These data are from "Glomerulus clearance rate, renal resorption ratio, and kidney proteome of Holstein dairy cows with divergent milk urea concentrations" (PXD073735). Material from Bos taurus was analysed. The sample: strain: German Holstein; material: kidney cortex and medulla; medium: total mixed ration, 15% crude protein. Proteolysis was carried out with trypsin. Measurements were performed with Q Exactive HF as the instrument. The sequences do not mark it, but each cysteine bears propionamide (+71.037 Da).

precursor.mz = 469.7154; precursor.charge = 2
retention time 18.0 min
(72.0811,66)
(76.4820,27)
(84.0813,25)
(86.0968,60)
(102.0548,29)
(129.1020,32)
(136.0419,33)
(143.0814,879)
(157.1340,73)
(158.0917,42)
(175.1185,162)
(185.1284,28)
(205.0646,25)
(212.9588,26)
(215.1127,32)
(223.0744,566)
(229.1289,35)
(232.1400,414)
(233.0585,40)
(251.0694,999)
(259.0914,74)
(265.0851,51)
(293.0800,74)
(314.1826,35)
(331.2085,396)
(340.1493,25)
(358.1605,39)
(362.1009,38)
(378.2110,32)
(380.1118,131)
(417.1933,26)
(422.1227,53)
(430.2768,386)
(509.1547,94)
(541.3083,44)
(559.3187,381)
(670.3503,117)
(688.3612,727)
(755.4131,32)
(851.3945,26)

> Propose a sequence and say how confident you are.
SM[Dioxidation]EEVVGR (90%)

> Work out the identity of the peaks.
- 175.12: y1
- 232.14: y2
- 331.21: y3
- 430.28: y4
- 559.32: y5
- 688.36: y6
- 851.39: y7
- 251.07: b2
- 380.11: b3
- 509.15: b4
- 158.09: y1-NH3
- 215.11: y2-NH3
- 314.18: y3-NH3
- 541.31: y5-H2O
- 670.35: y6-H2O
- 417.19: y7-H2O²⁺
- 233.06: b2-H2O
- 362.10: b3-H2O
- 223.07: a2
- 259.09: internal EE
- 265.09: internal M[Dioxidation]E-CO
- 293.08: internal M[Dioxidation]E
- 340.15: internal EEV-H2O
- 358.16: internal EEV
- 422.12: internal M[Dioxidation]EE
- 72.08: imm(V)
- 102.05: imm(E)

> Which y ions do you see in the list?
y1, y2, y3, y4, y5, y6 and y7.

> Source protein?
Aldehyde dehydrogenase, mitochondrial (ALDH2, P20000), residues 432 to 439.

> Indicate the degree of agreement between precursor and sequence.
The error is -1.3 ppm relative to the theoretical m/z of 469.7160.

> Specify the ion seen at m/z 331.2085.
m/z 331.2085 is y3: the last 3 residues (VGR), charge 1+.